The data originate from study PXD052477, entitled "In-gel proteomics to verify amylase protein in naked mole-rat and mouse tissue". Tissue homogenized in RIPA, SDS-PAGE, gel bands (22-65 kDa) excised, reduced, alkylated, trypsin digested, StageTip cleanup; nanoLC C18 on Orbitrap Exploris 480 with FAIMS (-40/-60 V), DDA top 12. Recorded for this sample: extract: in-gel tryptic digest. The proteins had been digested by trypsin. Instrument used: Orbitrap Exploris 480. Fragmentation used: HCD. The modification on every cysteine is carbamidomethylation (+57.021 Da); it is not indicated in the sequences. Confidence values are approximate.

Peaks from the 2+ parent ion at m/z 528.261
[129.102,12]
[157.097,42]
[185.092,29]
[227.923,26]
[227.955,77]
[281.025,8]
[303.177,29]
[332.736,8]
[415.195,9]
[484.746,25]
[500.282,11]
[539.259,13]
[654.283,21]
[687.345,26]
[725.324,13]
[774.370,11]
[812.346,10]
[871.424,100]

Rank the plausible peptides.
SPPSPATDQR
Reliability: 99%

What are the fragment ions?
y_2 = 303.177 | y_6 = 687.345 | y_7 = 774.370 | y_8 = 871.424 | y_9(2+) = 484.746 | b_2 = 185.092 | a_2 = 157.097

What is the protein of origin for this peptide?
Capping protein, Arp2/3 and myosin-I linker protein 2 (Carmil2, Q3V3V9, Mus musculus), residues 1281 to 1290; it is shared, with other genes numbering 2.

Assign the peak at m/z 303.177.
It is y_2 at m/z 303.177: the last 2 residues (QR), charge 1+.

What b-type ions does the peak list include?
b2.

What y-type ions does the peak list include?
y2, y6, y7, y8 and y9.